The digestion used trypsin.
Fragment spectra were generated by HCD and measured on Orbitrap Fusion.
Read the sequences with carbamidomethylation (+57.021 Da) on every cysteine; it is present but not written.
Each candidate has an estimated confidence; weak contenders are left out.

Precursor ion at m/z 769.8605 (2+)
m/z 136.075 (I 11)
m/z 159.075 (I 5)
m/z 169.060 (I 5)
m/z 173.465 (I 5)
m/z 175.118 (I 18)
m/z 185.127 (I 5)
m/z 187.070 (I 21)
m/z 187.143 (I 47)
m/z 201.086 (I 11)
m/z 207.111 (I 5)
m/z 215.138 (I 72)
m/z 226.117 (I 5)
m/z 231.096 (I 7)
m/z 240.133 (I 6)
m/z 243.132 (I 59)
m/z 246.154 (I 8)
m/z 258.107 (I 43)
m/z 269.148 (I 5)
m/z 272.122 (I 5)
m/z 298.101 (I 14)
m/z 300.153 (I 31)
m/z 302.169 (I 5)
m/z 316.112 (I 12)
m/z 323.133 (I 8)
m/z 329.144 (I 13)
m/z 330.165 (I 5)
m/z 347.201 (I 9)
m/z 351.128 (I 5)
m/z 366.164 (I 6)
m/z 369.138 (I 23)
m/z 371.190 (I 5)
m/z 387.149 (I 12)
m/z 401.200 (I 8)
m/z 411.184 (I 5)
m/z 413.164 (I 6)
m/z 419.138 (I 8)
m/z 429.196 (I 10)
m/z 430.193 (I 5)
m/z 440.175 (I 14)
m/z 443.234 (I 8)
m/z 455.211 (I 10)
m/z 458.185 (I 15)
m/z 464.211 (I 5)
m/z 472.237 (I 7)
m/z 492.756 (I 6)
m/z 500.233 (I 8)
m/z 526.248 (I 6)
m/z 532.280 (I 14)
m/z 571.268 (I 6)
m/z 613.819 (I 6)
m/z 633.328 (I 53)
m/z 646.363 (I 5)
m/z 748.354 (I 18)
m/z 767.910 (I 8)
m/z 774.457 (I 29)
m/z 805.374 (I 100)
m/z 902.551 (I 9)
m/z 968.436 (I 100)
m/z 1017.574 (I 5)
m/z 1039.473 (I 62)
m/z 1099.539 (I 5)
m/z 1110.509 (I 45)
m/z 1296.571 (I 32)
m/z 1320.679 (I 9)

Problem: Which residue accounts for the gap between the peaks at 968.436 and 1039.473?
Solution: Peak-to-peak difference 71.037; matches alanine (A), residue mass 71.037.

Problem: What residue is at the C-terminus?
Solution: R, arginine.

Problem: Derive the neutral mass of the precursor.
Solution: 1537.706 Da [(m/z − 1.00728) × 2].

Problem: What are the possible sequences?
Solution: LEGEAAYGDTGQTAR, probability 0.99

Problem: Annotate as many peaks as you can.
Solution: 136.075 (imm Y) | 159.075 (int TG) | 169.060 (int EG-18) | 175.118 (y1) | 187.070 (int EG) | 201.086 (int EA) | 215.138 (a2) | 243.132 (b2) | 246.154 (y2) | 258.107 (int GEA) | 272.122 (int EAA) | 298.101 (int EGE-18) | 300.153 (b3) | 316.112 (int EGE) | 329.144 (int GEAA) | 347.201 (y3) | 366.164 (y7-17^2) | 387.149 (int EGEA) | 401.200 (a4) | 411.184 (b4-18) | 429.196 (b4) | 472.237 (a5) | 500.233 (b5) | 532.280 (y5) | 571.268 (b6) | 633.328 (y6) | 748.354 (y7) | 805.374 (y8) | 968.436 (y9) | 1039.473 (y10) | 1110.509 (y11) | 1296.571 (y13)

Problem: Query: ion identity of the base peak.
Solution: At m/z 805.374: y8, corresponding to the last 8 residues (GDTGQTAR), charge 1+.

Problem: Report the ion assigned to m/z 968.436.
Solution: The peak at m/z 968.436 is y9: the last 9 residues (YGDTGQTAR), charge 1+.

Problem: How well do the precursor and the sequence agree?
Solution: Compared with the calculated m/z (769.8577), the error amounts to +3.6 ppm.

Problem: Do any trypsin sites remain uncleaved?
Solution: None were missed.